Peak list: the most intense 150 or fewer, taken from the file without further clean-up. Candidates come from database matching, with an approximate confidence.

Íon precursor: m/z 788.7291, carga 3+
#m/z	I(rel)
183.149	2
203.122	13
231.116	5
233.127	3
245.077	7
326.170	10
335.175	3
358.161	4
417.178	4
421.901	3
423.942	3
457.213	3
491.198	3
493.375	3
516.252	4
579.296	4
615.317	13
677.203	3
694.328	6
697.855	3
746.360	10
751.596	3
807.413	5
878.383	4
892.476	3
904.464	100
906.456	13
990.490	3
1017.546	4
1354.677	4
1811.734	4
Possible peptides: {"MVVDAVMMLDELLPLDMIGMK": "secure, 99%"}
Modifications: none
Mass error: -1.2 ppm
Matched intensity: 80%
Bond coverage: 11 of 20
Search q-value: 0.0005
Neutral mass: 2363.165 Da
Stretches of unproven order: M1-V2, V3-A5, M8-L9, D10-L12, M17-I18, G19-K21
Peak annotations: y8 at 904.464; a2 at 203.122; b6 at 615.317; b7 at 746.360; internal PLD at 326.170; internal DE at 245.077; y6 at 694.328; y7 at 807.413; b2 at 231.116; b5 at 516.252; internal LDE at 358.161; internal DAVM at 417.178; y9 at 1017.546; y5 at 579.296; internal PLDM at 457.213; b9 at 990.490; internal MMLD at 491.198; y3 at 335.175

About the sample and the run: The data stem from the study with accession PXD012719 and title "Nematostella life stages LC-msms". The sample was obtained from Nematostella vectensis. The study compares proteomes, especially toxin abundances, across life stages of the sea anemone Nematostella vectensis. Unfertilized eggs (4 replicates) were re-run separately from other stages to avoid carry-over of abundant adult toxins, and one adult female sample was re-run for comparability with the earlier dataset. Proteins were digested with trypsin. The instrument used was Q Exactive. The peak lists were processed by MaxQuant, which moves fragments of known charge to their 1+ m/z.